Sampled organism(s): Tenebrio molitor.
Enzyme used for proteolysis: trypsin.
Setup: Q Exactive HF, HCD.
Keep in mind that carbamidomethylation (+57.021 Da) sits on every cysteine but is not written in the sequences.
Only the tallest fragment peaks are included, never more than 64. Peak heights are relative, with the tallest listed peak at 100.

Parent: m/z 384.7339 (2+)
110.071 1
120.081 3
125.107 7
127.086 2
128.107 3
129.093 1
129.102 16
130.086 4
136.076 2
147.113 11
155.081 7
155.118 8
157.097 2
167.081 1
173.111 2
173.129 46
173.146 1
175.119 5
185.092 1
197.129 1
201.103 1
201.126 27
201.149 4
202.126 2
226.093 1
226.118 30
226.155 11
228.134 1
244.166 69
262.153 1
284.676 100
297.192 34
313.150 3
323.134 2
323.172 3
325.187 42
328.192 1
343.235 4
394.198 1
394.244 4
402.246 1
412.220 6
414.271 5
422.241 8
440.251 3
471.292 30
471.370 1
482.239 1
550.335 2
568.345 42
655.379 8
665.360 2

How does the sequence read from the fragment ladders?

Precursor: m/z 384.7339; charge: 2+; neutral mass: 767.453 Da.

The y ladder begins at 19.018 (water plus a proton) and is read from the C-terminus:
y1 147.113: +128.095 = K
y2 244.166: +97.053 = P
y3 343.235: +99.069 = V
y4 414.271: +71.036 = A
y5 471.292: +57.021 = G
y6 568.345: +97.053 = P
y7 655.379: +87.034 = S
Gap from the last y ion to MH+: 113.08 = L/I

We match the spectrum to LSPGAVPK, calculated mass 767.454 Da. The ladders do not distinguish L from I.

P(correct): 99%
Fragment matches:
* 127.086 = int(PG-CO)
* 129.102 = y1-H2O
* 130.086 = y1-NH3
* 147.113 = y1
* 155.081 = int(PG)
* 157.097 = int(SP-CO)
* 167.081 = int(SP-H2O)
* 173.129 = a2
* 185.092 = int(SP)
* 197.129 = int(VP)
* 201.126 = b2
* 226.118 = int(PGA)
* 226.155 = y2-H2O
* 228.134 = int(GAV)
* 244.166 = y2
* 284.676 = y6²⁺
* 313.150 = int(SPGA)
* 325.187 = int(PGAV)
* 328.192 = y7²⁺
* 343.235 = y3
* 414.271 = y4
* 422.241 = int(PGAVP)
* 471.292 = y5
* 568.345 = y6
* 655.379 = y7